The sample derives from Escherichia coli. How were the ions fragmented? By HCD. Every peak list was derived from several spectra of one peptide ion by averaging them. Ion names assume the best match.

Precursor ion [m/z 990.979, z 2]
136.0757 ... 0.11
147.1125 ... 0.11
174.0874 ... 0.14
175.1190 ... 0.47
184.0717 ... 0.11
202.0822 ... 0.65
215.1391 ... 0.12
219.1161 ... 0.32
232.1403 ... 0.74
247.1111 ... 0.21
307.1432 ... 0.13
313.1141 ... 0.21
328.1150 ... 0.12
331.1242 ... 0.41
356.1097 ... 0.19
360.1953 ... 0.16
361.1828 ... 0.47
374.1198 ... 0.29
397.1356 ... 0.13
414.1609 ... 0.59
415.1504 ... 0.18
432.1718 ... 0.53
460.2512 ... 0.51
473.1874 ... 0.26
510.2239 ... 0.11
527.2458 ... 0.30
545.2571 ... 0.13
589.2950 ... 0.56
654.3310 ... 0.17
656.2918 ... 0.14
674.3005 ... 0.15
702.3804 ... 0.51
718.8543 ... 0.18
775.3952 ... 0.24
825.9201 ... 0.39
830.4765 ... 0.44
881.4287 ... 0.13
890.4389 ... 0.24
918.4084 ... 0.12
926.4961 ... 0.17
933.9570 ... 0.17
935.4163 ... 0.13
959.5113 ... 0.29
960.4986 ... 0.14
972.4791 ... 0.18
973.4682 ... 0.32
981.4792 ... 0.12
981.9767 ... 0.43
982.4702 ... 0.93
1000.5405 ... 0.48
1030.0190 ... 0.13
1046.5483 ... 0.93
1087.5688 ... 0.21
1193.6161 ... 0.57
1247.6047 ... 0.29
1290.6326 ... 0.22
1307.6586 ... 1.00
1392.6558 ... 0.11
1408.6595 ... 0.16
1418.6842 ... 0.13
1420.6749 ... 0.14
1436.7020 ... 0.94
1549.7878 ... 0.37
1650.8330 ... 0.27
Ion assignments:
y(11)+ 1307.6586
y(12)+ 1436.7020
y(9)+ 1046.5483
prec-NH3++ 982.4702
y(2)+ 232.1403
b(2)+ 202.0822
b(4)-H2O+ 414.1609
y(10)+ 1193.6161
y(5)+ 589.2950
b(4)+ 432.1718
y(6)+ 702.3804
y(4)+ 460.2512
y(1)+ 175.1190
y(3)+ 361.1828
y(7)+ 830.4765
prec-H2O++ 981.9767
b(3)+ 331.1242
y(14)++ 825.9201
y(13)+ 1549.7878
b(5)-H2O+ 527.2458
y(8)+ 959.5113
y(14)+ 1650.8330
y(13)++ 775.3952
y(15)++ 890.4389
y(11)-NH3+ 1290.6326
b(3)-H2O+ 313.1141
y(12)++ 718.8543
b(4)-NH3+ 415.1504
y(11)++ 654.3310
y(16)++ 933.9570
b(6)+ 674.3005
a(2)+ 174.0874
y(8)+ iso1 960.4986
b(6)-H2O+ 656.2918
y(12)-H2O+ 1418.6842
b(8)+ 935.4163
b(5)+ 545.2571
y(15)-H2O++ 881.4287
internal TL 215.1391
b(12)+ 1392.6558
b(2)-H2O+ 184.0717
Proposed sequence: NSETLENFSEKLEVEGR
Reliability: confident
Runners-up: none in contention
Formula: C83H133N23O33
Calculated monoisotopic mass: 1979.9436 Da
Stretches of unproven order: none